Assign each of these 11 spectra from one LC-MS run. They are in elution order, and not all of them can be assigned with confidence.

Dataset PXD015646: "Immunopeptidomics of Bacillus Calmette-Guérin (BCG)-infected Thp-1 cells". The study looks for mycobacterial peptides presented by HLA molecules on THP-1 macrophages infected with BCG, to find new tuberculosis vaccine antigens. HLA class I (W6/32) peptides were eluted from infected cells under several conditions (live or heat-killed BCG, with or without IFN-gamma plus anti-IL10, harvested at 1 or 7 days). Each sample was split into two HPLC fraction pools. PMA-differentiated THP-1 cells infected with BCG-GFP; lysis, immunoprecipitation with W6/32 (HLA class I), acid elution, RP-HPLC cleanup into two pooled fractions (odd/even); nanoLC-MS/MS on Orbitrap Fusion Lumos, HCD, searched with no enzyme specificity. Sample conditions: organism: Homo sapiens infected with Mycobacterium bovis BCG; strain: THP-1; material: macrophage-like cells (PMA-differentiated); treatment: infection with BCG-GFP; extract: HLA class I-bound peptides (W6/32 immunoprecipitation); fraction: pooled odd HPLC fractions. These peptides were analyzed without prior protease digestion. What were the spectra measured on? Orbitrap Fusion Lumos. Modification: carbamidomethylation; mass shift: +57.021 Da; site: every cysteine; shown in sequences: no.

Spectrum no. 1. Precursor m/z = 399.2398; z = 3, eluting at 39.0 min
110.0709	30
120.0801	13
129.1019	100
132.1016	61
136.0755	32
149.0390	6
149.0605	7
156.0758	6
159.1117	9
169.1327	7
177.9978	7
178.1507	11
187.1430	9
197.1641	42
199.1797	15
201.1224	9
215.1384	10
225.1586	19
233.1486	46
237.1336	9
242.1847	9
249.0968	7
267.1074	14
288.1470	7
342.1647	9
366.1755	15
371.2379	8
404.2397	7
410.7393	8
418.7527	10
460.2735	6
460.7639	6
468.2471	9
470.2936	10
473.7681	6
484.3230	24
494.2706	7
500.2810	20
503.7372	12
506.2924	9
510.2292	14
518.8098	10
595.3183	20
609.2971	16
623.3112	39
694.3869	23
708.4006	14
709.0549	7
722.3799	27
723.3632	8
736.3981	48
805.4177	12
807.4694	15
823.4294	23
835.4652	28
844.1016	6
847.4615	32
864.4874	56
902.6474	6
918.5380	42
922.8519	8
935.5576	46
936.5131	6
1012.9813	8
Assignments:
* 132.1016 = y1
* 110.0709 = Imm-H
* 694.3869 = b6
* 225.1586 = b2-17
* 807.4694 = b7
* 242.1847 = b2
* 404.2397 = b7^2
* 494.2706 = b4
* 936.5131 = b8
Rank 1: KIDHLSIEKL
Certainty: 90%
Close rivals: KHVEDLLTKL (5%)
The fragments do not clearly separate these candidates.
From protein: Mediator of RNA polymerase II transcription subunit 14 (MED14, O60244)
Protein positions: 391-400

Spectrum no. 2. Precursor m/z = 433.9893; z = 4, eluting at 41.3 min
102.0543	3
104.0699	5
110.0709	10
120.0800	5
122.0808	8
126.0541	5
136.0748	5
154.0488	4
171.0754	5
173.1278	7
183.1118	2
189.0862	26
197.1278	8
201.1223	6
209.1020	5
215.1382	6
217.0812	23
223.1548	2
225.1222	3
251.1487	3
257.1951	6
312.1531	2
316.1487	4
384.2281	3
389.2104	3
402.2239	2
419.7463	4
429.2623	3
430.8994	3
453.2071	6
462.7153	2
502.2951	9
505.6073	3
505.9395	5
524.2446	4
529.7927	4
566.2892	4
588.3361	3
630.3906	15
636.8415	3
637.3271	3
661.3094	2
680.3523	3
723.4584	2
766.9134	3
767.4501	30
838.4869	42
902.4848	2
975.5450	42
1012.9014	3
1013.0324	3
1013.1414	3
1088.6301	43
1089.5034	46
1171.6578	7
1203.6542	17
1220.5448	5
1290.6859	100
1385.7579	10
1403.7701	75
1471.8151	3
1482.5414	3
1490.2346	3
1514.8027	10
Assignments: nothing assigned
Rank 1: none found

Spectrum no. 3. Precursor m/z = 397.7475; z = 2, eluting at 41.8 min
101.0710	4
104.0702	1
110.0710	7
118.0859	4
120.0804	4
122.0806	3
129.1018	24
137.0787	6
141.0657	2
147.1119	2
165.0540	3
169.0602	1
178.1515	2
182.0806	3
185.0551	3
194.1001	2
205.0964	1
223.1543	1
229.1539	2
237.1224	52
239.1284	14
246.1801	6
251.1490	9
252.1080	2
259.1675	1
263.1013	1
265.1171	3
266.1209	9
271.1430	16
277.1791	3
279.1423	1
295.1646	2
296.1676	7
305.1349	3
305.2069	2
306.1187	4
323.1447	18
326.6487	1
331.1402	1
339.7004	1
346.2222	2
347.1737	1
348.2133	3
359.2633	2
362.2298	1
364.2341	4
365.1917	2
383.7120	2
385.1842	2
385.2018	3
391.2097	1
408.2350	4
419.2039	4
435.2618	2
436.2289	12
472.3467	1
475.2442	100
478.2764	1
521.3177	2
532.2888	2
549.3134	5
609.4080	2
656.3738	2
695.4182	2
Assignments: nothing assigned
Rank 1: unidentified

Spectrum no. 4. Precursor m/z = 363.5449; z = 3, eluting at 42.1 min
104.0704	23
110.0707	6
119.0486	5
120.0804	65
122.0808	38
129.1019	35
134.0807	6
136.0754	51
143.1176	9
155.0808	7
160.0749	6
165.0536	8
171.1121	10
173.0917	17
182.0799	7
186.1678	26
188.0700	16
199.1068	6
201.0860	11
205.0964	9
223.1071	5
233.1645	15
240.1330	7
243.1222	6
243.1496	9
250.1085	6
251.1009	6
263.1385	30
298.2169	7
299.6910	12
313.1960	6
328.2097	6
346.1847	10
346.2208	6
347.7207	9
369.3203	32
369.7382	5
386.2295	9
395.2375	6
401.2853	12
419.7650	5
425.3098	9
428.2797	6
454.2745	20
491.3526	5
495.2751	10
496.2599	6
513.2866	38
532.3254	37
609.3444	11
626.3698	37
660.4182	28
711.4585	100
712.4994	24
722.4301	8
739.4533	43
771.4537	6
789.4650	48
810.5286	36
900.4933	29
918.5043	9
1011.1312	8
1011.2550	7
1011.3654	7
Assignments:
* 789.4650 = y6
* 532.3254 = y4
* 900.4933 = y7-18
* 660.4182 = y5
* 401.2853 = y3
* 171.1121 = b2
* 495.2751 = y8^2
* 918.5043 = y7
* 386.2295 = y6-18^2
* 143.1176 = a2
* 771.4537 = y6-18
* 395.2375 = y6^2
Rank 1: VAEEKMRLL
Certainty: 90%
From protein: Kinesin-like protein KIF3B (KIF3B, O15066)
Protein positions: 435-443

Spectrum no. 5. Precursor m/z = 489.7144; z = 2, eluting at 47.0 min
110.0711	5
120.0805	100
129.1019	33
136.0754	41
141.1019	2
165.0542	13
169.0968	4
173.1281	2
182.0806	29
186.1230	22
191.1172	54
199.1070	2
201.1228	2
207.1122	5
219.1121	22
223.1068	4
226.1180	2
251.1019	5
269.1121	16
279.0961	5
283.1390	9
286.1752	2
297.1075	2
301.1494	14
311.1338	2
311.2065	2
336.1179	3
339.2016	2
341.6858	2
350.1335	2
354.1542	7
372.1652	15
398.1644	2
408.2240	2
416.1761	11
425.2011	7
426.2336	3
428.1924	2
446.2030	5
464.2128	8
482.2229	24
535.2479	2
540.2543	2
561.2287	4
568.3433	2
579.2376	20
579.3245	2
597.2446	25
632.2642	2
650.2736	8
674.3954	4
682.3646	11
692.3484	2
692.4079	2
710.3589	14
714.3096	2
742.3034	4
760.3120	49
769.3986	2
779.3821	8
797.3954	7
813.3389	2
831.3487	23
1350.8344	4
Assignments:
* 120.0805 = Imm-F
* 191.1172 = a2
* 760.3120 = y6
* 136.0754 = Imm-Y
* 182.0806 = y1
* 597.2446 = y5
* 482.2229 = y4
* 831.3487 = y7
* 219.1121 = b2
* 186.1230 = internal GK
* 579.2376 = y5-18
* 301.1494 = internal DGK
* 416.1761 = y7^2
* 464.2128 = y4-18
* 425.2011 = y3
* 279.0961 = y2-18
* 742.3034 = y6-18
* 336.1179 = internal YDG
* 813.3389 = y7-18
* 297.1075 = y2
* 350.1335 = internal AYD
Rank 1: FAYDGKDY
Certainty: 99%
From protein: HLA class I histocompatibility antigen, alpha chain E (HLA-E, P13747)
Protein positions: 137-144

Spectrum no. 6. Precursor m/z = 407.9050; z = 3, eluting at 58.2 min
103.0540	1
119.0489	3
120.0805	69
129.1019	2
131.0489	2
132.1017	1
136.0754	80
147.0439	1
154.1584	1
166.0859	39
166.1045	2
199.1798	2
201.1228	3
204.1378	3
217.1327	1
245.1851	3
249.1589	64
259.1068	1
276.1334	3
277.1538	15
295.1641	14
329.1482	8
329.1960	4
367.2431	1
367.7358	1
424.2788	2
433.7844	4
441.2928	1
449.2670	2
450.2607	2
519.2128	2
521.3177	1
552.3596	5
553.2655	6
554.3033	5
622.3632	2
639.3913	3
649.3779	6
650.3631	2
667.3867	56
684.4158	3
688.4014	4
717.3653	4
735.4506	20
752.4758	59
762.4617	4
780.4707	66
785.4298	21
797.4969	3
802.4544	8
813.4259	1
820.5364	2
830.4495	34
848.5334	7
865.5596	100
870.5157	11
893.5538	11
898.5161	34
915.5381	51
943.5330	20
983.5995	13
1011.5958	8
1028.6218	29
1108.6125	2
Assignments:
* 865.5596 = a8
* 136.0754 = Imm-Y
* 120.0805 = Imm-F
* 780.4707 = b7
* 752.4758 = a7
* 667.3867 = b6
* 166.0859 = y1
* 893.5538 = b8
* 329.1482 = y2
* 649.3779 = b6-18
* 554.3033 = internal PRGKD
* 552.3596 = b5
* 762.4617 = b7-18
* 639.3913 = a6
* 650.3631 = b6-17
* 1108.6125 = y9
* 367.2431 = b3
Rank 1: LPRGKDLIYF
Certainty: 99%
From protein: F-box/LRR-repeat protein 5 (FBXL5, Q9UKA1)
Protein positions: 578-587

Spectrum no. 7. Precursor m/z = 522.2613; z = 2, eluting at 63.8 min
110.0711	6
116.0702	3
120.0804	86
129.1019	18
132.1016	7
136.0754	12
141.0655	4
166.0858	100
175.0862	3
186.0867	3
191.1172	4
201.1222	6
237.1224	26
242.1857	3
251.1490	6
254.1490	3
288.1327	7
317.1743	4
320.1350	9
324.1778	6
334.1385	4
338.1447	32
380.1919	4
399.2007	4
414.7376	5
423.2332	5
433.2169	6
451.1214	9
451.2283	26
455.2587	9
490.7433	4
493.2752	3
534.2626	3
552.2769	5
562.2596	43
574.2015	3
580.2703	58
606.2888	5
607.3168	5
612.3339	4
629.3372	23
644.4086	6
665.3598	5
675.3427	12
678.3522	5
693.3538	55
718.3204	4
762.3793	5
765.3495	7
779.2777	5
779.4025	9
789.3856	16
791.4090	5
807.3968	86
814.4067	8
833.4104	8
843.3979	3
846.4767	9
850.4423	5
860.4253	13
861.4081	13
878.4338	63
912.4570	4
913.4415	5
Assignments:
* 166.0858 = y1
* 807.3968 = b7
* 120.0804 = Imm-F
* 878.4338 = b8
* 580.2703 = b5
* 693.3538 = b6
* 562.2596 = b5-18
* 338.1447 = b3
* 237.1224 = y2
* 451.2283 = b4
* 789.3856 = b7-18
* 861.4081 = b8-17
* 860.4253 = b8-18
* 675.3427 = b6-18
* 320.1350 = b3-18
* 779.4025 = a7
* 433.2169 = b4-18
* 110.0711 = Imm-H
* 251.1490 = internal HL
* 665.3598 = a6
* 850.4423 = a8
* 423.2332 = a4
* 552.2769 = a5
* 380.1919 = internal HLE
* 334.1385 = y3-17
* 493.2752 = internal HLEL
* 186.0867 = internal NA
Rank 1: EAHLELNAF
Certainty: 95%

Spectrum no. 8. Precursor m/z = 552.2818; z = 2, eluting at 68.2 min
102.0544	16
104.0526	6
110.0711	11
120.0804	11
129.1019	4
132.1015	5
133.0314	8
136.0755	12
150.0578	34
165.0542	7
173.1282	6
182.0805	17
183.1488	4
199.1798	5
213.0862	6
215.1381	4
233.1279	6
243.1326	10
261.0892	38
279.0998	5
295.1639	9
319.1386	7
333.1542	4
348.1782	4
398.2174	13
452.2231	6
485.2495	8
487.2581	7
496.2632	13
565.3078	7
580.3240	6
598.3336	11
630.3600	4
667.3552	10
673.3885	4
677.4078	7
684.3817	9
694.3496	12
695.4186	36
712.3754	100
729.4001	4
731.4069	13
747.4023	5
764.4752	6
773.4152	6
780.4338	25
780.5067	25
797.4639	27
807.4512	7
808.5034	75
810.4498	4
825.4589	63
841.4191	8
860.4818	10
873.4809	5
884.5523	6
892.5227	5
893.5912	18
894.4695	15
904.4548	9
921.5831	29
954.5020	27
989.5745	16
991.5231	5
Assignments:
* 712.3754 = b6
* 825.4589 = b7
* 261.0892 = y2-18
* 150.0578 = y1
* 954.5020 = b8
* 797.4639 = a7
* 102.0544 = Imm-E
* 398.2174 = b3
* 120.0804 = Imm-F
* 110.0711 = Imm-H
* 598.3336 = b5
* 684.3817 = a6
* 485.2495 = b4
* 807.4512 = b7-18
* 452.2231 = internal HSLN
* 104.0526 = Imm-M
* 580.3240 = b5-18
* 279.0998 = y2
* 348.1782 = b6-17^2
Rank 1: FLHSLNIEM
Certainty: 95%
From protein: Histone lysine demethylase PHF8 (PHF8, Q9UPP1)
Protein positions: 370-378
Apparently also in the isolation window: LPYTVVIHY [z=2] - y1 182.0805, y2 319.1386, y5 630.3600, b6 673.3885, y6 731.4069, y7 894.4695, y8 991.5231

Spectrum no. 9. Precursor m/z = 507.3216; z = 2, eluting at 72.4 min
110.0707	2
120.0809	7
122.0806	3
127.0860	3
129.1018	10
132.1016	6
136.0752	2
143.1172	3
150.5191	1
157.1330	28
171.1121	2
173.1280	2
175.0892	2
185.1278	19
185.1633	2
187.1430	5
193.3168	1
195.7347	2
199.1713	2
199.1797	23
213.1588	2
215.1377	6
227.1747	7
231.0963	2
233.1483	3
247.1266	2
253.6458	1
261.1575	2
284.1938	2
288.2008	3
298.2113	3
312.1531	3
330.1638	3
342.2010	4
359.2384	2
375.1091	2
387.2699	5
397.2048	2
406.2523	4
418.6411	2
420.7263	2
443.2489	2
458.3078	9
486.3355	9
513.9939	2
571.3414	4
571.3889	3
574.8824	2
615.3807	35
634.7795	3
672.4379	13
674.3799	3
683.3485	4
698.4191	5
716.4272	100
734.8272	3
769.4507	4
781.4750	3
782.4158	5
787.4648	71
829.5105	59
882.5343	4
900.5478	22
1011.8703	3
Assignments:
* 787.4648 = y7
* 199.1797 = a2
* 900.5478 = y8
* 672.4379 = y6
* 458.3078 = y4
* 227.1747 = b2
* 132.1016 = y1
* 882.5343 = b8
* 769.4507 = y7-18
* 342.2010 = b3
* 330.1638 = internal LDT
* 571.3889 = y5
* 312.1531 = internal LDT-18
* 288.2008 = y2
* 359.2384 = y3
* 284.1938 = internal LVA
* 443.2489 = b4
Rank 1: ILDTLVARI
Certainty: 99%
From protein: FHF complex subunit HOOK-interacting protein 1B (FHIP1B, Q8N612)
Protein positions: 384-392

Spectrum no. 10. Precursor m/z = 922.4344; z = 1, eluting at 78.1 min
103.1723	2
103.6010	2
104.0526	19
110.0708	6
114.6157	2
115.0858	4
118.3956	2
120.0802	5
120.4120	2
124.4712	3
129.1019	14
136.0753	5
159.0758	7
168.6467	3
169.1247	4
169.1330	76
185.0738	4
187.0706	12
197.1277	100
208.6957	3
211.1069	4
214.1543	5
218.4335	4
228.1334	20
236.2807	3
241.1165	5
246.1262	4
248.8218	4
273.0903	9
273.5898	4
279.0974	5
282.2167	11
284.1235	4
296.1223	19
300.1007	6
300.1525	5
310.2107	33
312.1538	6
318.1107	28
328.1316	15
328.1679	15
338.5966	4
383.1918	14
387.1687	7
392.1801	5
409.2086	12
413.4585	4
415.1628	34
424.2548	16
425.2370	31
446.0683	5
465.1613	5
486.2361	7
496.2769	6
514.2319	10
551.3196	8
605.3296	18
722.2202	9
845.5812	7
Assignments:
* 415.1628 = b4
* 310.2107 = internal PVI
* 318.1107 = b3
* 296.1223 = y2
* 104.0526 = Imm-M
* 605.3296 = y5
* 424.2548 = internal PVIN
* 328.1679 = internal MPV
* 187.0706 = b2
* 409.2086 = y3
* 514.2319 = b5
* 159.0758 = a2
* 486.2361 = a5
* 387.1687 = a4
* 136.0753 = Imm-Y
Rank 1: DAMPVINY
Certainty: 90%
From protein: Calcipressin-3 (RCAN3, Q9UKA8)
Protein positions: 162-169

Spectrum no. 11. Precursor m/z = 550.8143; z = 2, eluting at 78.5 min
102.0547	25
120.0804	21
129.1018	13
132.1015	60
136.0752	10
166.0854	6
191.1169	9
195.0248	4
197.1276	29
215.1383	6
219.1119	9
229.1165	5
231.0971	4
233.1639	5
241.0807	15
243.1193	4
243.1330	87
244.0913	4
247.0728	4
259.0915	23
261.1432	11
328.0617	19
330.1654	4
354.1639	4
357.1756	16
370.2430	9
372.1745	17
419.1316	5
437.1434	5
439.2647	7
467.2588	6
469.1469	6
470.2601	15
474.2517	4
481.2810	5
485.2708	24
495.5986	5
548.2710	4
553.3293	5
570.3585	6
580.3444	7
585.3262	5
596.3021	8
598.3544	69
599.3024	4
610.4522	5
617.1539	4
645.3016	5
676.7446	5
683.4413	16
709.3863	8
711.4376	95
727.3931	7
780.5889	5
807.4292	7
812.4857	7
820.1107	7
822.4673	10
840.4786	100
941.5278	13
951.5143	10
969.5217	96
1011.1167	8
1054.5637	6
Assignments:
* 840.4786 = b7
* 969.5217 = b8
* 711.4376 = b6
* 243.1330 = y2-18
* 598.3544 = b5
* 132.1015 = y1
* 102.0547 = Imm-E
* 485.2708 = b4
* 259.0915 = internal EE
* 372.1745 = y3-18
* 357.1756 = internal LQD
* 683.4413 = a6
* 470.2601 = internal LQDL
* 241.0807 = internal EE-18
* 941.5278 = a8
* 261.1432 = y2
* 822.4673 = b7-18
* 951.5143 = b8-18
* 370.2430 = b3
* 580.3444 = b5-18
* 812.4857 = a7
* 570.3585 = a5
* 467.2588 = b4-18
* 229.1165 = internal DL
* 244.0913 = internal QD
* 231.0971 = internal EE-28
Rank 1: KLQDLIEEI
Certainty: 90%